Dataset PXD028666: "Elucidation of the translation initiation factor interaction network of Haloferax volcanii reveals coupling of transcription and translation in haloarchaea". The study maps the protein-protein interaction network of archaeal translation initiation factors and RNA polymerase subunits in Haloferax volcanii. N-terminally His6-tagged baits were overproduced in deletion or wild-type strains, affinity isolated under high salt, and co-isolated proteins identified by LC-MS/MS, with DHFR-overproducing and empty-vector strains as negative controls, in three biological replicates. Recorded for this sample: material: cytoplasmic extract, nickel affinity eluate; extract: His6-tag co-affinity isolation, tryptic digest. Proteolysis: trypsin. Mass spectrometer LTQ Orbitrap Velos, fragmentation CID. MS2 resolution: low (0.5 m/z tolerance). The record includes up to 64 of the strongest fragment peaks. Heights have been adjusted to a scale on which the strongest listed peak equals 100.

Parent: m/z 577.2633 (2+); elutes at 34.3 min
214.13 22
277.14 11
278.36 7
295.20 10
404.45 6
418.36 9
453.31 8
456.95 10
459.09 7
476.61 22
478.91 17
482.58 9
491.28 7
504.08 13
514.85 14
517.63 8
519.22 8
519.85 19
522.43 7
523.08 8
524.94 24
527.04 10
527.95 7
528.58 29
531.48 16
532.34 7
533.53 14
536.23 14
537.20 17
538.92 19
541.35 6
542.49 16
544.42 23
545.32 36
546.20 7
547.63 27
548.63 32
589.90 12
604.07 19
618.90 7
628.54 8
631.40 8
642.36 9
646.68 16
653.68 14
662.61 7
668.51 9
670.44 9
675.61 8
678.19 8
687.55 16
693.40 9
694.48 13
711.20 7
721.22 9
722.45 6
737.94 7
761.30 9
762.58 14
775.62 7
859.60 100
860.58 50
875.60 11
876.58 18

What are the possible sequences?
FM(ox)PSDAGGEVK
Estimated confidence: 0.95

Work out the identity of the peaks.
b2-H2O+: 277.14
b2+: 295.20
y10++: 504.08
y7+: 675.61
y8+: 762.58
y9+: 859.60
y9+ isotope: 860.58

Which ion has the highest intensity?
The m/z 859.60 peak is y9+, meaning the last 9 residues (PSDAGGEVK), charge 1+.

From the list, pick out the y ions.
y7, y8, y9 and y10.

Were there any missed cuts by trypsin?
None present.